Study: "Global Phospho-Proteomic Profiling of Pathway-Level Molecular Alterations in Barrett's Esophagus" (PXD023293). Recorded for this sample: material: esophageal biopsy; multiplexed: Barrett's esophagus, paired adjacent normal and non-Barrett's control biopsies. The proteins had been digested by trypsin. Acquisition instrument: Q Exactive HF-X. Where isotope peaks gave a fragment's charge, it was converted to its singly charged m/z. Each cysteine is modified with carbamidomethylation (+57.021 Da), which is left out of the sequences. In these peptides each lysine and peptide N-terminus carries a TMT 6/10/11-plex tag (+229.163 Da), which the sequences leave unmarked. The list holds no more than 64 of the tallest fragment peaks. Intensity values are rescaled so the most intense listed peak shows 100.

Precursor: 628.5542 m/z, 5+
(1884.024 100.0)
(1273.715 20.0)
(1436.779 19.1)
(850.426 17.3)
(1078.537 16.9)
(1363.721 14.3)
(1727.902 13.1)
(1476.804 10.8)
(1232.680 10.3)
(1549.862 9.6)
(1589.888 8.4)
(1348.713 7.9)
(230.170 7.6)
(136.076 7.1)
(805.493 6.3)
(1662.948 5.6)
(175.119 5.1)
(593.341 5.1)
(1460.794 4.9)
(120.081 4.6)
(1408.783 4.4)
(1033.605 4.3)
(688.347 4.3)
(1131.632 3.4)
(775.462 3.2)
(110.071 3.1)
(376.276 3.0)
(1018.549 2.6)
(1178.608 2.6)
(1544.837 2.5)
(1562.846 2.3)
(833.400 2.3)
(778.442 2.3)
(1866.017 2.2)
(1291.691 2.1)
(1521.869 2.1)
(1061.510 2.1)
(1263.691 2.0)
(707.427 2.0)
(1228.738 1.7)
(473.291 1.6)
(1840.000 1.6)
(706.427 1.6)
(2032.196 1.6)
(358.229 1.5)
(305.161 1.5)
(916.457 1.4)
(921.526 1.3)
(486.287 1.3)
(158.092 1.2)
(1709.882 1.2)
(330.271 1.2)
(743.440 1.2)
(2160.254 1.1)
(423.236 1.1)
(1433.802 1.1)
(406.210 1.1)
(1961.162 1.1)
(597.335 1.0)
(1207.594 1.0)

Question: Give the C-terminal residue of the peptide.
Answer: Residue: lysine (K).

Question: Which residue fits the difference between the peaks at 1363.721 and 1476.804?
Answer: The separation is 113.083, consistent with leucine or isoleucine (L/I) at residue mass 113.084.

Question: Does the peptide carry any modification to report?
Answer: None.

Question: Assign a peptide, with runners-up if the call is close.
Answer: QQSDLDKYIILMTLQDRNEK (confidence 99%)

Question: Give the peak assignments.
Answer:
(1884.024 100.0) [unknown]
(1273.715 20.0) [b7]
(1436.779 19.1) [b8]
(850.426 17.3) [unknown]
(1078.537 16.9) [unknown]
(1363.721 14.3) [y9]
(1727.902 13.1) [unknown]
(1476.804 10.8) [y10]
(1232.680 10.3) [y8]
(1549.862 9.6) [b9]
(1589.888 8.4) [y11]
(1348.713 7.9) [unknown]
(230.170 7.6) [intact tag]
(136.076 7.1) [immonium Y]
(805.493 6.3) [unknown]
(1662.948 5.6) [b10]
(175.119 5.1) [unknown]
(593.341 5.1) [unknown]
(1460.794 4.9) [unknown]
(120.081 4.6) [unknown]
(1408.783 4.4) [a8]
(1033.605 4.3) [unknown]
(688.347 4.3) [b4]
(1131.632 3.4) [y7]
(775.462 3.2) [y4]
(110.071 3.1) [unknown]
(376.276 3.0) [y1]
(1018.549 2.6) [y6]
(1178.608 2.6) [unknown]
(1544.837 2.5) [unknown]
(1562.846 2.3) [unknown]
(833.400 2.3) [unknown]
(778.442 2.3) [unknown]
(1866.017 2.2) [unknown]
(1291.691 2.1) [unknown]
(1521.869 2.1) [a9]
(1061.510 2.1) [unknown]
(1263.691 2.0) [unknown]
(707.427 2.0) [unknown]
(1228.738 1.7) [unknown]
(473.291 1.6) [unknown]
(1840.000 1.6) [unknown]
(706.427 1.6) [unknown]
(2032.196 1.6) [unknown]
(358.229 1.5) [b1]
(305.161 1.5) [unknown]
(916.457 1.4) [b6]
(921.526 1.3) [unknown]
(486.287 1.3) [b2]
(158.092 1.2) [unknown]
(1709.882 1.2) [unknown]
(330.271 1.2) [unknown]
(743.440 1.2) [unknown]
(2160.254 1.1) [unknown]
(423.236 1.1) [unknown]
(1433.802 1.1) [unknown]
(406.210 1.1) [unknown]
(1961.162 1.1) [unknown]
(597.335 1.0) [unknown]
(1207.594 1.0) [unknown]

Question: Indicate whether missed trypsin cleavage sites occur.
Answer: 2; cleavage was missed after K7 and R17.

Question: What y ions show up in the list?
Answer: y1, y4, y6, y7, y8, y9, y10 and y11.

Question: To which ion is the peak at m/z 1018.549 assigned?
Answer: The ion y6 accounts for m/z 1018.549: the last 6 residues (QDRNEK), charge 1+.

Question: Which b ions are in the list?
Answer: b1, b2, b4, b6, b7, b8, b9 and b10.